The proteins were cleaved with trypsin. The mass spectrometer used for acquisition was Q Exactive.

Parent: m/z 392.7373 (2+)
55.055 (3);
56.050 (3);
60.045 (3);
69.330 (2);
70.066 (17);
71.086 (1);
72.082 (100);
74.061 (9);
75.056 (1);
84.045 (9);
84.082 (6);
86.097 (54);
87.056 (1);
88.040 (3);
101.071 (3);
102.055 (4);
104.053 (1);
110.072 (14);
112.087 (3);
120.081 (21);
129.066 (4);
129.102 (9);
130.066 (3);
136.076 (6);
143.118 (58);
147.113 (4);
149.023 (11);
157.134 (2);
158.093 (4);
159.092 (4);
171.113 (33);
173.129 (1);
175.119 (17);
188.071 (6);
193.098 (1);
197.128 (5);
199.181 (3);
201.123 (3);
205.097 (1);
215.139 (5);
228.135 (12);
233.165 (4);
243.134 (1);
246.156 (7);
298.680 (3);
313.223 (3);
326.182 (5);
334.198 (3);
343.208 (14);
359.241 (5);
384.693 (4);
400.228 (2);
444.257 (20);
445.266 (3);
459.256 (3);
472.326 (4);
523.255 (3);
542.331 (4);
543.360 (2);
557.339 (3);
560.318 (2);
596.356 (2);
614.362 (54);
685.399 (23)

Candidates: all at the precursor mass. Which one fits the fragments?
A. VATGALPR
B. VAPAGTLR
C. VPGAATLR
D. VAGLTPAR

D, namely VAGLTPAR. Counting the matched b and y ions gives 5 for A, 5 for B, 4 for C and 9 for D.

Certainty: almost certain, 99%
Assignments:
- 175.119: y1
- 246.156: y2
- 343.208: y3
- 444.257: y4
- 557.339: y5
- 614.362: y6
- 685.399: y7
- 171.113: b2
- 228.135: b3
- 158.093: y1-NH3
- 326.182: y3-NH3
- 596.356: y6-H2O
- 298.680: y6-H2O++
- 334.198: y7-H2O++
- 143.118: a2
- 101.071: int. AG-CO
- 129.066: int. AG
- 197.128: int. LT-H2O
- 215.139: int. LT
- 70.066: P immonium
- 72.082: V immonium
- 74.061: T immonium
- 86.097: L/I immonium
- 112.087: R-NH3 immonium